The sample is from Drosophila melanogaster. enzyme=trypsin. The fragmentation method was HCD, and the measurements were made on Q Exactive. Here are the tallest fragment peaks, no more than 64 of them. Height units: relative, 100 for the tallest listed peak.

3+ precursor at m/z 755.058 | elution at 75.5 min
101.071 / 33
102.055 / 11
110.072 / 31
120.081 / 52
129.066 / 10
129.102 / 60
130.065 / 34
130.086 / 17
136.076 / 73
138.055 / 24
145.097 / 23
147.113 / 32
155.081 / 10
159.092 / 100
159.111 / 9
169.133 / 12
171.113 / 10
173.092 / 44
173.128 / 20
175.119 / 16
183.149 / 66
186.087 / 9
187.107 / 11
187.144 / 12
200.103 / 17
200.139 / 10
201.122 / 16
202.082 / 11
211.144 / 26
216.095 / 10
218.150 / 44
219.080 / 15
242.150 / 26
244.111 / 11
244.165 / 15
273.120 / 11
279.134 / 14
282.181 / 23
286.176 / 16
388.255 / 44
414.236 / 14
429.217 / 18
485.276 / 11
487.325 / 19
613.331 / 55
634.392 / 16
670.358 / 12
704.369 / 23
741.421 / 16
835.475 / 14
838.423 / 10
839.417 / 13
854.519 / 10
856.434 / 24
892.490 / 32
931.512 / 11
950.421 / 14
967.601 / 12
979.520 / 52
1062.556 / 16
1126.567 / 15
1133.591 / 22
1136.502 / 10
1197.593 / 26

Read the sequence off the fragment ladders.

In neutral form, the 3+ precursor at m/z 755.058 has a mass of 2262.152 Da.

From the C-terminus, the y series, with water plus one proton (19.018) as its origin:
y1 147.113: +128.095 = K
y2 218.150: +71.037 = A
y4 388.255: +170.105 = maybe A + V, or G + L/I; order not shown
y5 487.325: +99.070 = V
y6 634.392: +147.067 = F
y8 835.475: +201.083 = maybe N + S; order not shown
y9 892.490: +57.015 = G
y10 979.520: +87.030 = S
y11 1126.567: +147.047 = M(+15.99)
y12 1197.593: +71.026 = A
How far from the last y ion to MH+? 1065.57 = a gap of unknown composition

b ions, from the N-terminus, starting at a proton (1.007):
b2 173.092: +172.085 = maybe A + T; order not shown
b3 286.176: +113.084 = L/I
b4 414.236: +128.060 = Q
b5 485.276: +71.040 = A
b6 613.331: +128.055 = Q
b7 670.358: +57.027 = G
b8 856.434: +186.076 = W

Given the precursor mass, the b ion at 856.434 and the y ion at 1197.593 break bonds that are 210.14 apart: maybe L/I + P; order not shown

Putting the steps together: <172.085>LQAQGW<210.14>AM[Oxidation]SG<201.083>FV<170.105>AK. This is not a full sequence. Leu and Ile weigh the same, so both are written L.

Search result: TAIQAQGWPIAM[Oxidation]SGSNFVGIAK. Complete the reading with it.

- TA: calculated 172.085, observed 172.085
- PI: calculated 210.137, observed 210.14
- SN: calculated 201.075, observed 201.083
- GI: calculated 170.106, observed 170.105
Peptide mass: 2262.147 Da (calculated).

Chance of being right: 99%
Assigned peaks: imm. W = 159.092, PI-CO internal = 183.149, y1-H2O = 129.102, b6 = 613.331, imm. F = 120.081, y10 = 979.520, y2 = 218.150, y4 = 388.255, b2 = 173.092, imm. Q = 101.071, y1 = 147.113, y9 = 892.490, IQ internal = 242.150, PI internal = 211.144, y12 = 1197.593, b8 = 856.434, a2 = 145.097, y14(2+) = 704.369, PIA internal = 282.181, y12-CH4SO = 1133.591, y5 = 487.325, PIAM[Oxidation] internal = 429.217, QA internal = 200.103, y1-NH3 = 130.086, b3 = 286.176, y2-NH3 = 201.122, y11-CH4SO = 1062.556, y6 = 634.392, y5(2+) = 244.165, AM[Oxidation] internal = 219.080, y11 = 1126.567, b4 = 414.236, y8 = 835.475, b7 = 670.358, SN internal = 202.082, b5 = 485.276, b2-H2O = 155.081, GI internal = 171.113, y2-H2O = 200.139, b8-H2O = 838.423, QG internal = 186.087